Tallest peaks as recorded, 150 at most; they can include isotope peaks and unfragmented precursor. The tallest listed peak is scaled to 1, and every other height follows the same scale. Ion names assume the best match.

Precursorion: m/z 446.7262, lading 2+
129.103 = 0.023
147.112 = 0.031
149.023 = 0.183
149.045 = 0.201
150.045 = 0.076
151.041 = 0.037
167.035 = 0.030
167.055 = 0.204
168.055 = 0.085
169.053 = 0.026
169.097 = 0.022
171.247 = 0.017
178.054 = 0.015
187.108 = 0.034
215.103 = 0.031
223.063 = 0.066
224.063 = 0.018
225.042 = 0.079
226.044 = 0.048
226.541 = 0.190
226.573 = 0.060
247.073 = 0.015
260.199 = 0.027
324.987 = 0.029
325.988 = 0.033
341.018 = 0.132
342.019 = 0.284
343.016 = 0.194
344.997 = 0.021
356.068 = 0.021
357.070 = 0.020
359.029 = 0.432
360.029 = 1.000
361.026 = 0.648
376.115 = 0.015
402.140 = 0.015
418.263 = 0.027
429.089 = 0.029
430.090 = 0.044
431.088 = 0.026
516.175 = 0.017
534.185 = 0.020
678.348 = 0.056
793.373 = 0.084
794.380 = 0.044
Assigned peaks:
  147.11 y1
  260.20 y2
  418.26 y4
  678.35 y6
  793.37 y7
  215.10 b2
  129.10 y1-H2O
  187.11 a2
  794.38 y7 isotope
Proposed sequence: VDMESAIK
Probability: 90%
Other candidates: nothing close
Modified residues: none
Monoisotopic mass: 891.4372 Da
Explained intensity: 8%
Protein: Carbohydrate ABC transporter substrate-binding protein, CUT1 family (SAMN02745226_01350, A0A1M7SYG6)
Residues: 397-404
Taxon: Fervidobacterium gondwanense
Order taken from the database: M3-E4, S5-A6

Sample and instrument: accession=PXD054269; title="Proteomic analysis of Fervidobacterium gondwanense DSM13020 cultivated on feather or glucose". The sample derives from Fervidobacterium gondwanense DSM 13020. Conditions of this sample: strain: DSM 13020; genome: CP126501. Proteolysis: trypsin. Tandem mass spectra were obtained on Orbitrap Exploris 480.